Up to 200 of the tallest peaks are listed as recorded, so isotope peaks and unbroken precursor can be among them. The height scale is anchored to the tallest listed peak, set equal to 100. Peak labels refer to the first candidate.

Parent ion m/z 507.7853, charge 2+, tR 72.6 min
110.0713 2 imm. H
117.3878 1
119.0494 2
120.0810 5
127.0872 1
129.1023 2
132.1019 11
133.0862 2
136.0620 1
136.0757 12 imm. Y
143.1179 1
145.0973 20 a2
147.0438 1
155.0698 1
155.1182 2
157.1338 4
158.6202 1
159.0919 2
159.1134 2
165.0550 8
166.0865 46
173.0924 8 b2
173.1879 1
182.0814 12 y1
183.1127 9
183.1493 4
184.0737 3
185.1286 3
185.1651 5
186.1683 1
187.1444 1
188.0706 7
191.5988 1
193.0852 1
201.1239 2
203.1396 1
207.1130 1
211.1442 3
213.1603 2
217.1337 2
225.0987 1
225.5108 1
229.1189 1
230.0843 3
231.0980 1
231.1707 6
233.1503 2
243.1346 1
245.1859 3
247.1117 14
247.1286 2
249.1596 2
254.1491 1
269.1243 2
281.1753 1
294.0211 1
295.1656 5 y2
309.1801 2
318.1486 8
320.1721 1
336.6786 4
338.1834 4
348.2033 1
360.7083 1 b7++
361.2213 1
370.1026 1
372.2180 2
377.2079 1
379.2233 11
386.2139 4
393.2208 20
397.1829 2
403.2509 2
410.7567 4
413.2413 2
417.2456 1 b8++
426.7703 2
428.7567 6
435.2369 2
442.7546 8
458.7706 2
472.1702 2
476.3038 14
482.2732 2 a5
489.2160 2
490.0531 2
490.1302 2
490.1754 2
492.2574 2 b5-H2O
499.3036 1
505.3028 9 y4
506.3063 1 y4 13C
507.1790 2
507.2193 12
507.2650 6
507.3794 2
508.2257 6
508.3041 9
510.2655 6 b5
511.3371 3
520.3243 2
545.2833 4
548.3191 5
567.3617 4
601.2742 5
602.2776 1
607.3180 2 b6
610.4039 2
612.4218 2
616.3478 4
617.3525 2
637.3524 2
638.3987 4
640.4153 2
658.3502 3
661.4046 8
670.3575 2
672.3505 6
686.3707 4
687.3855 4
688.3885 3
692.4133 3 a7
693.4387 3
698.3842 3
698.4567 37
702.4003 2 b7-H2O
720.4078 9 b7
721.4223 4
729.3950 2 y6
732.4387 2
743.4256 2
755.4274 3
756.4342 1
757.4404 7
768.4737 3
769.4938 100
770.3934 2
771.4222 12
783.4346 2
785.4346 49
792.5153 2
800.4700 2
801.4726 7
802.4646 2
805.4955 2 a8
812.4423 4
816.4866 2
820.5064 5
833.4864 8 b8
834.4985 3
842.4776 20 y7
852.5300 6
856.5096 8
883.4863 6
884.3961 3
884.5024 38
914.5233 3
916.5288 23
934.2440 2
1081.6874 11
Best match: TALSHPLLY (90%)
Mods: none | Formula: C48H75N11O13 | Monoisotopic mass: 1013.5546 Da | Explained intensity: 14% | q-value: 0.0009 | Residues the ladder does not order: T1-A2, S4-H5
Apparently also in the isolation window: VM(+15.99)APRTVLL, charge 2, m/z 508.30; its peaks: 132.1019 y1; 245.1859 y2; 247.1117 b2; 318.1486 b3; 672.3505 b6; 698.4567 y6; 769.4938 y7; 771.4222 b7; 884.5024 b8; 916.5288 y8

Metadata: Source organism: Homo sapiens. Sample conditions: material: primary tumor tissue (colon); clinical group: mucinous adenocarcinoma; extract: HLA class I peptides (W6/32 immunoprecipitation). No protease was used to prepare these peptides. The instrument was Orbitrap Ascend.